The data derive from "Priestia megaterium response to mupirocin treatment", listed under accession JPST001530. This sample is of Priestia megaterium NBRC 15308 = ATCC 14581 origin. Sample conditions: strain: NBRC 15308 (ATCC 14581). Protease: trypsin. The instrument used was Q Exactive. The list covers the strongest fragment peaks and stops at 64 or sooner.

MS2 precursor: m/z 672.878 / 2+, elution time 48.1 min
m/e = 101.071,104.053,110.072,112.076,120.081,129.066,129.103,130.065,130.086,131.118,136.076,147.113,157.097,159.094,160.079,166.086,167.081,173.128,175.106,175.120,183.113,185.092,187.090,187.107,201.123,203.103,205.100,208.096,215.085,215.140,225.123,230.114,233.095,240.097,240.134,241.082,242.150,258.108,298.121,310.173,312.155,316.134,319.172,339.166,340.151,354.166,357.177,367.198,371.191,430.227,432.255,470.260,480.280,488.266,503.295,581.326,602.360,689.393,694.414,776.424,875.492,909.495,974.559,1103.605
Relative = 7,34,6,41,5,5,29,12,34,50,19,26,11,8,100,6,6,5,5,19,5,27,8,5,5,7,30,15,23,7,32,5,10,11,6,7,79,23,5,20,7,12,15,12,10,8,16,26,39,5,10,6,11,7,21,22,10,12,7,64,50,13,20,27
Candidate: IQEVVSSVALGSR (99%)
Formula: C57H101N17O20; Monoisotopic mass: 1343.7409 Da; Backbone bonds with an ion: 10 of 12; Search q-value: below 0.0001; Organism: Priestia megaterium
Ion assignments:
* 175.120 = y1
* 319.172 = y3
* 432.255 = y4
* 503.295 = y5
* 602.360 = y6
* 689.393 = y7
* 776.424 = y8
* 875.492 = y9
* 974.559 = y10
* 1103.605 = y11
* 242.150 = b2
* 371.191 = b3
* 470.260 = b4
* 225.123 = b2-NH3
* 354.166 = b3-NH3
* 339.166 = int QEV-H2O
* 357.177 = int QEV
* 101.071 = imm(Q)
Looks chimeric with: MTTTTNLTLGYK (2+, m/z 672.35): y1 147.113, b2 233.095, y2 310.173, y3 367.198, y4 480.280, y5 581.326, y6 694.414